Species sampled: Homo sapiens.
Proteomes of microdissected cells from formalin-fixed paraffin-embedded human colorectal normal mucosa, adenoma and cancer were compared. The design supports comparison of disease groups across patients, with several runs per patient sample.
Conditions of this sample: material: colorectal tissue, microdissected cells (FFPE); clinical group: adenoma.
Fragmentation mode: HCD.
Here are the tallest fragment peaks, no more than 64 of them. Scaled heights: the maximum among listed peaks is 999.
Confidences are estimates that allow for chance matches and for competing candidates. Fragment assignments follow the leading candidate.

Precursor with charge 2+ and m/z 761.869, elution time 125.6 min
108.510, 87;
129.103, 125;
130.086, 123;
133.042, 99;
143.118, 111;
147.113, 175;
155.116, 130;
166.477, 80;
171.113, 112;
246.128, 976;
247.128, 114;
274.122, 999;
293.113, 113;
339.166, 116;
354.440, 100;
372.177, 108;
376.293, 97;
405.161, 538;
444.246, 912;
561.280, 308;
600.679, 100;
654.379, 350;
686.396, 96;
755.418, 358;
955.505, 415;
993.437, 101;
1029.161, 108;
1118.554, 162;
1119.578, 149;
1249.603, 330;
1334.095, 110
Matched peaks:
y1-H2O 129.103
y1-NH3 130.086
a1 133.042
y1 147.113
a2 246.128
b2 274.122
YE internal 293.113
b3 405.161
y4 444.246
y6 654.379
y7 755.418
y9 955.505
y10 1118.554
y11 1249.603
Candidate: C(cam)LMYEATPIPEAK, probability 99%
Formula: C67H107N15O21S2 | Explained intensity: 74% | Bonds covered: 7 of 12 | From protein: E1A-binding protein p400 (EP400, Q96L91) | Residues: 2267-2279 | Species: Homo sapiens | Precursor neutral mass: 1521.723 Da | Order not shown by the fragments: C1-L2, E5-A6, P8-I9, P10-A12